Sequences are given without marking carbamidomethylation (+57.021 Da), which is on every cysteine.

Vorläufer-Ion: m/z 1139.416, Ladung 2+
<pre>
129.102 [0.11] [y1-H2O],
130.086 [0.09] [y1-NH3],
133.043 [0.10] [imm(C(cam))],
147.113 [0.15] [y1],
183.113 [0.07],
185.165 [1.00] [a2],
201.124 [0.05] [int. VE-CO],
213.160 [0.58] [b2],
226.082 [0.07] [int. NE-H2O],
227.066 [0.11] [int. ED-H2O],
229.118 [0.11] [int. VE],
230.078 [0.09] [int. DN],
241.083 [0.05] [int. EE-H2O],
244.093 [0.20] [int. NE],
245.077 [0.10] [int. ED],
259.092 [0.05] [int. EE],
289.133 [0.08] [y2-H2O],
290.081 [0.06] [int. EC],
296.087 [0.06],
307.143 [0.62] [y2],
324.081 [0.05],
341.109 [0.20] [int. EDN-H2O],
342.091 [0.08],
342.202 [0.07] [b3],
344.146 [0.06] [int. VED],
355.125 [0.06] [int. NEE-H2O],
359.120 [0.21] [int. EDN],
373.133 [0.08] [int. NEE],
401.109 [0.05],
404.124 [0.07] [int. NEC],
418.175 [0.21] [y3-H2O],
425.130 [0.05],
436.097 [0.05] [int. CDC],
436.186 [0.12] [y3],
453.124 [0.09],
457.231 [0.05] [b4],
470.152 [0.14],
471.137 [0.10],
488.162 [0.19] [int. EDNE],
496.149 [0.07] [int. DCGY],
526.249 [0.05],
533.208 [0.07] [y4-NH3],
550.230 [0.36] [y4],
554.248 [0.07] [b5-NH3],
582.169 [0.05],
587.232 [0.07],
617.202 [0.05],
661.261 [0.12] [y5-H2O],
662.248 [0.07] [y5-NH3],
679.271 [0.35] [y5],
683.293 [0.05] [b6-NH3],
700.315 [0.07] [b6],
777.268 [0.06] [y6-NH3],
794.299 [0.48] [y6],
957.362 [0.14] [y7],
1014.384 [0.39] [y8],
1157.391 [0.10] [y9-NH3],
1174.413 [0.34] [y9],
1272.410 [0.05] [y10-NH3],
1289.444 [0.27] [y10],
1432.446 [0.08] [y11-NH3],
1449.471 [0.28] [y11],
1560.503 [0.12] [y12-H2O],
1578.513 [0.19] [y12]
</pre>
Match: IVEDNEECDCGYDENECK
Confidence: 0.99
Elemental formula: C88H132N24O41S3
Calculated mass: 2276.8144 Da
Explained intensity: 91%
Backbone bonds with an ion: 15 of 17

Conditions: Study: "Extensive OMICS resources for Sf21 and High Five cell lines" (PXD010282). The study covers Spodoptera frugiperda and Trichoplusia ni. The sample: strain: Sf21; material: cells; extract: tryptic peptides, high pH reversed-phase prefractionated; method: MaxQuant Andromeda peak list, HCD FTMS. Digest: trypsin. Fragments with a clear isotope pattern were recalculated as singly charged ions.